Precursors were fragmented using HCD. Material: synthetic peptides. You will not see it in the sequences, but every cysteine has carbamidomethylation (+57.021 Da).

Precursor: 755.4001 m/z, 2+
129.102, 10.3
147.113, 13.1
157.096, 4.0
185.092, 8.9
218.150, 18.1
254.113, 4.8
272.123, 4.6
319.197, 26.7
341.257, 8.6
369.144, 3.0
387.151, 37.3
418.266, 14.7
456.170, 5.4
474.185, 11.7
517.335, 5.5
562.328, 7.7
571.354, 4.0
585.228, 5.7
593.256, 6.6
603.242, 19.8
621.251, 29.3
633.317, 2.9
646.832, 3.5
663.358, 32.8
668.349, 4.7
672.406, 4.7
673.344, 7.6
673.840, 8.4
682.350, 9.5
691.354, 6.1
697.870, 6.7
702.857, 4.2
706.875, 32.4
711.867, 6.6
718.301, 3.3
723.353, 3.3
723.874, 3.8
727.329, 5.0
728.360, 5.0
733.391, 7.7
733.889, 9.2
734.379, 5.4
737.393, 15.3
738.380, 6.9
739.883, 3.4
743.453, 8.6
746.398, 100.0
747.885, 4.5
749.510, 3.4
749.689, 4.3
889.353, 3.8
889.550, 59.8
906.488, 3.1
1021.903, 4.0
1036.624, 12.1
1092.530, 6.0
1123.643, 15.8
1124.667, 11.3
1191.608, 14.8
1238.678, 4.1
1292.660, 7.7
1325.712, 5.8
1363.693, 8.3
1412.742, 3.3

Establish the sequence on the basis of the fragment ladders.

The precursor m/z of 755.4001 at charge 2+ translates to a neutral mass of 1508.786 Da.

Starting from water plus a proton (19.018), the y series reads from the C-terminus:
y1 147.113: +128.095 = K
y2 218.150: +71.037 = A
y3 319.197: +101.047 = T
y4 418.266: +99.069 = V
y5 517.335: +99.069 = V
y? 889.550: +372.215 = a gap that this step does not resolve
y? 1036.624: +147.074 = F
y? 1123.643: +87.019 = S
y? 1238.678: +115.035 = D
y? 1325.712: +87.034 = S
y? 1412.742: +87.030 = S
The last y ion falls 97.05 short of MH+, which corresponds to P

b series from the N-terminal end, starting value H+ (1.007):
b2 185.092: +184.085 = tentatively P + S, order unknown
b3 272.123: +87.031 = S
b4 387.151: +115.028 = D
b5 474.185: +87.034 = S
b6 621.251: +147.066 = F
b7 718.301: +97.050 = P
b? 1092.530: +374.229 = a gap that this step does not resolve
b? 1191.608: +99.078 = V
b? 1292.660: +101.052 = T
b? 1363.693: +71.033 = A
Taking water and the last b ion from MH+ leaves 128.09 = K

b 718.301 plus y 517.335 differs from the neutral mass plus two protons by 275.16 = tentatively F + K, order unknown

Together the steps give PSSDSFP[275.16 Da]VVTAK, with each open stretch written as its mass.

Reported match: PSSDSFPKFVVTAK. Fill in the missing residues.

275.16 Da is KF, whose residues add up to 275.163.
The peptide's calculated mass is 1508.787 Da.

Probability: 99%
Interpreted peaks: 129.102 (y1-H2O); 147.113 (y1); 157.096 (a2); 185.092 (b2); 218.150 (y2); 254.113 (b3-H2O); 272.123 (b3); 319.197 (y3); 369.144 (b4-H2O); 387.151 (b4); 418.266 (y4); 456.170 (b5-H2O); 474.185 (b5); 517.335 (y5); 562.328 (y10^2); 593.256 (a6); 603.242 (b6-H2O); 621.251 (b6); 646.832 (b12^2); 663.358 (y12^2); 672.406 (int. PKFVVT); 673.344 (b13-H2O^2); 673.840 (b13-NH3^2); 682.350 (b13^2); 697.870 (y13-H2O^2); 706.875 (y13^2); 718.301 (b7); 746.398 (precursor-H2O^2); 889.550 (y8); 1036.624 (y9); 1092.530 (b10); 1123.643 (y10); 1191.608 (b11); 1238.678 (y11); 1292.660 (b12); 1325.712 (y12); 1363.693 (b13); 1412.742 (y13)